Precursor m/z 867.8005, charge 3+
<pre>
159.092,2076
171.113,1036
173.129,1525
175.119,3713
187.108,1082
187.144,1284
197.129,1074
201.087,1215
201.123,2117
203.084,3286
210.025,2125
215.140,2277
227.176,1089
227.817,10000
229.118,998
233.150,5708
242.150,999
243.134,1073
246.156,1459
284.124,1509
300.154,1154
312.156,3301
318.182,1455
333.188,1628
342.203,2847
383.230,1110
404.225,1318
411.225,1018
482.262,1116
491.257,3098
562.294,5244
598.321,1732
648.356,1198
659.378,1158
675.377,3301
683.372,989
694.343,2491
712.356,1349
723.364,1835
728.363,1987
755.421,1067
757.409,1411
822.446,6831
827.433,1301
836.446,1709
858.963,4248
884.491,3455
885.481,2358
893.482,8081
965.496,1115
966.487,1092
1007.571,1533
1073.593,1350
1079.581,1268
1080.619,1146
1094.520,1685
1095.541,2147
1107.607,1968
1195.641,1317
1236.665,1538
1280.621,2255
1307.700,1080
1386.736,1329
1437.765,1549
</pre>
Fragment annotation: 175.119 [y1 +R]; 246.156 [y2 +A]; 333.188 [y3 +S]; 404.225 [y4 +A]; 491.257 [y5 +S]; 562.294 [y6 +A]; 675.377 [y7 +L]; 822.446 [y8 +F]; 893.482 [y9 +A]; 1107.607 [y11 +TI]; 1236.665 [y12 +E]; 1307.700 [y13 +A]; 201.123 [b2 +LS]; 884.491 [b9]; 1195.641 [b12 +PVD]; 383.230 [b4-H2O]; 173.129 [a2]; 300.154 [internal VAE]; 312.156 [internal PVD]; 411.225 [internal PVDV]; 482.262 [internal PVDVA]
Sequences that fit:
- LSSLQQGGLPVDVAETIAFLASASAR: 99%
Theoretical neutral mass: 2600.3810 Da
Precursor mass error: -0.5 ppm
Bonds covered: 15 of 25
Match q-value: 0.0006
Residues whose order the peaks leave open: L1-S2, S3-L9, P10-D12, T16-I17

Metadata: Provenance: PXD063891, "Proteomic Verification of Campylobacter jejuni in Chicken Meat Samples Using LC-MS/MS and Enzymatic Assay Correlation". Recorded for this sample: material: bacterial colonies isolated from retail chicken meat; medium: selective agar, microaerobic, 37 °C; extract: whole-cell lysate, in-gel trypsin digest. Proteolysis was carried out with trypsin. Acquisition was done on Orbitrap Exploris 240.